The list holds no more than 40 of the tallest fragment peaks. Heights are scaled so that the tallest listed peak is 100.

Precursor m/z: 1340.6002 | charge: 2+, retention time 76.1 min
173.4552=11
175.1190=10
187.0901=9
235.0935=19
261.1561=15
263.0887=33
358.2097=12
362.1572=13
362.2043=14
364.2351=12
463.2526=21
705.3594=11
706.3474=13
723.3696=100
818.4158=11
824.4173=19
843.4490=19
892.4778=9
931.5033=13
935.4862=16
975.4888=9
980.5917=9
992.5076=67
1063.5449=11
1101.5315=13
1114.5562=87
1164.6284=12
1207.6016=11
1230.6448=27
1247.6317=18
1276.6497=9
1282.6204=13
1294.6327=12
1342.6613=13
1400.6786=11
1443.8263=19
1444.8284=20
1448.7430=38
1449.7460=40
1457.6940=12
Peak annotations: 261.1561 is y2 +NK, 362.2043 is y3 +T, 463.2526 is y4 +T, 723.3696 is y6 +PY, 824.4173 is y7 +T, 992.5076 is y9 +PA, 1063.5449 is y10 +A, 1207.6016 is y12 +GS, 1294.6327 is y13 +S, 1457.6940 is y14 +Y, 263.0887 is b2 +MM, 362.1572 is b3 +V, 705.3594 is y6-H2O, 706.3474 is y6-NH3, 975.4888 is y9-NH3, 235.0935 is a2
Best candidate: MMVANATGC[Carbamidomethyl]SSIYSGSAPATPYTTNK, probability 0.90
Calculated mass: 2679.1979 Da
Mass error: -4.5 ppm
Bonds covered: 12 of 25
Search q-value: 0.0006

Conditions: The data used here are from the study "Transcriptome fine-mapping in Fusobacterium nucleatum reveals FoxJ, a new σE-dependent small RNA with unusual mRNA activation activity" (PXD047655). The sample comes from Fusobacterium nucleatum subsp. nucleatum ATCC 23726. Conditions of this sample: strain: ATCC 23726; material: cells; genome: NZ_CP028109.1. Proteins were proteolysed with trypsin. MS instrument: Orbitrap Fusion | fragmentation: HCD.